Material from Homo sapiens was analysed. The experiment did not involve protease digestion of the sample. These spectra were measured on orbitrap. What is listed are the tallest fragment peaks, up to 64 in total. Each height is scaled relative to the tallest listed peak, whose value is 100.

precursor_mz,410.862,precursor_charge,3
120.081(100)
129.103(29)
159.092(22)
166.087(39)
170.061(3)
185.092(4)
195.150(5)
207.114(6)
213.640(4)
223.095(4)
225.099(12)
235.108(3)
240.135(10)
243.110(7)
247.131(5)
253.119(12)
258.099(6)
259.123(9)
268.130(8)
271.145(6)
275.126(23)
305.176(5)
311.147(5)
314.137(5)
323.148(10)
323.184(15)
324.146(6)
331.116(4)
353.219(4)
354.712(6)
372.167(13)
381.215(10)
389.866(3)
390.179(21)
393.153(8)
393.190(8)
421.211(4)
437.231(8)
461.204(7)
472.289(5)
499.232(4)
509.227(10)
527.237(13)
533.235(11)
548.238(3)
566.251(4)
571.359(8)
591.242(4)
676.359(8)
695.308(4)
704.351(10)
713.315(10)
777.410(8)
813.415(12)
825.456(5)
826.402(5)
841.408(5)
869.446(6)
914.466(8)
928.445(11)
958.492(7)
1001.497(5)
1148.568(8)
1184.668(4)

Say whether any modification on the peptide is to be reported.
Yep: oxidation on M1.

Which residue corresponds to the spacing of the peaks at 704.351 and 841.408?
Taking the difference yields 137.057, in agreement with histidine (H), residue mass 137.059.

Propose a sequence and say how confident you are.
M(ox)EKIWHHSF, 99%

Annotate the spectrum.
166.09	y1
253.12	y2
390.18	y3
527.24	y4
713.32	y5
826.40	y6
704.35	b5
841.41	b6
421.21	b6++
235.11	y2-H2O
372.17	y3-H2O
509.23	y4-H2O
695.31	y5-H2O
777.41	b6-CH4SO
914.47	b7-CH4SO
1001.50	b8-CH4SO
813.42	a6
225.10	internal HS
247.13	internal HH-CO
275.13	internal HH
324.15	internal WH
437.23	internal IWH
461.20	internal WHH
548.24	internal WHHS
120.08	imm. F
159.09	imm. W